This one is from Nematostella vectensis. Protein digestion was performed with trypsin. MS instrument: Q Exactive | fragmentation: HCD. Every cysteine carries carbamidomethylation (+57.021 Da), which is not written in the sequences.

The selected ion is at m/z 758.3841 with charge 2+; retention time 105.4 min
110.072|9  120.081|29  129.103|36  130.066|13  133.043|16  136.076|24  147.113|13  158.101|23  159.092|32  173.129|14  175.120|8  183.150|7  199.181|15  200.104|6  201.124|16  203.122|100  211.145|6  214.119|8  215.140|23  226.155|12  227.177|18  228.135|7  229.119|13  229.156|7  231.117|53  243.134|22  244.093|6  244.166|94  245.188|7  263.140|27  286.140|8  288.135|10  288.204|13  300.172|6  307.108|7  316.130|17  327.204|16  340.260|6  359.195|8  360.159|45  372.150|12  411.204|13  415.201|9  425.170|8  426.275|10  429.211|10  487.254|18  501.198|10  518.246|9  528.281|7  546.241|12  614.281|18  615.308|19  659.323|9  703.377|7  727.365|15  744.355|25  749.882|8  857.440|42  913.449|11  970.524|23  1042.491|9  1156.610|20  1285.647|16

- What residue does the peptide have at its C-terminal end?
  K, that is, lysine.

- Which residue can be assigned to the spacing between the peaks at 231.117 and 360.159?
  Subtraction gives 129.042, which matches the residue mass of glutamate (E) (129.043).

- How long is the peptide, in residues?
  The peptide has 13 residues.

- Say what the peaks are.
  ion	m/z
a2+	203.122
y2+	244.166
b2+	231.117
b3+	360.159
y8+	857.440
y1-H2O+	129.103
imm W	159.092
y7+	744.355
y9+	970.524
internal LE-CO	215.140
internal LE	243.134
y10+	1156.610
y6+	615.308
internal LL	227.177
y5+	487.254
internal EW	316.130
y11+	1285.647
internal VE-CO	201.124
internal LL-CO	199.181
internal VE	229.119
y1+	147.113
internal QGAD	372.150
y2-H2O+	226.155
b4+	546.241
internal EW-CO	288.135
b5+	659.323
a4+	518.246
internal VEW	415.201
y3+	359.195
internal VEWL	528.281
internal WL	300.172
internal GAD	244.093

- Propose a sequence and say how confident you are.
  MVEWLLEQGADPK, probability 99%

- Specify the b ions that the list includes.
  b2, b3, b4 and b5.

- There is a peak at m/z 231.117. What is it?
  m/z 231.117 corresponds to b2+, i.e. the first 2 residues (MV), charge 1+.

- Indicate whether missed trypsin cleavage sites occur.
  No missed sites.